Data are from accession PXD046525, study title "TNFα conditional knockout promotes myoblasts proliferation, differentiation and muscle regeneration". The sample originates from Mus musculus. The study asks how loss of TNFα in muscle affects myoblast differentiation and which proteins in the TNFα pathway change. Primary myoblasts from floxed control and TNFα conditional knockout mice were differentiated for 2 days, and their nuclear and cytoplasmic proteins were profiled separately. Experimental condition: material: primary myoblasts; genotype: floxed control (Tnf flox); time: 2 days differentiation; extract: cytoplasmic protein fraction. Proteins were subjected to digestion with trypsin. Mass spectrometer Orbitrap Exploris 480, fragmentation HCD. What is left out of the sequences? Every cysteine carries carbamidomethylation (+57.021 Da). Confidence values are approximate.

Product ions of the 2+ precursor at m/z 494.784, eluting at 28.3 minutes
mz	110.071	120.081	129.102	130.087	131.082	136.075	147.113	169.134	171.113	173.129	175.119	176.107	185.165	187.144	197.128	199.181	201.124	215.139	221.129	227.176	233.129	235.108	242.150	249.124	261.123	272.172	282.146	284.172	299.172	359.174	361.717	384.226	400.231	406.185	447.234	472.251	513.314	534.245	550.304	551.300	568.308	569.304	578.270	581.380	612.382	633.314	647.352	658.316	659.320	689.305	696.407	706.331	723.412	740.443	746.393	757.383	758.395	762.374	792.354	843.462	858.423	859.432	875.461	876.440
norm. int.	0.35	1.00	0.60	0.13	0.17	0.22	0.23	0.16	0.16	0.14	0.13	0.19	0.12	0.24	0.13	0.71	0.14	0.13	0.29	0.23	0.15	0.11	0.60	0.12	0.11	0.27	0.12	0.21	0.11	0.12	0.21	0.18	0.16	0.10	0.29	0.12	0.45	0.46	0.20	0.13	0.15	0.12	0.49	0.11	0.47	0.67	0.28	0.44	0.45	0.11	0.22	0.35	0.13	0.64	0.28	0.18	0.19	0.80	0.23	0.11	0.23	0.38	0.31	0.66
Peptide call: FTQVLQPR 0.99
Formula: C45H73N13O12
Matched intensity: 21%
Bonds covered: 6 of 7
Organism: Mus musculus
Neutral mass: 987.553 Da
Labelled peaks:
- imm F, 120.081
- y1, 175.119
- a2, 221.129
- b2, 249.124
- y2, 272.172
- b3-18, 359.174
- y3, 400.231
- y4, 513.314
- y5, 612.382
- y6-17, 723.412
- y6, 740.443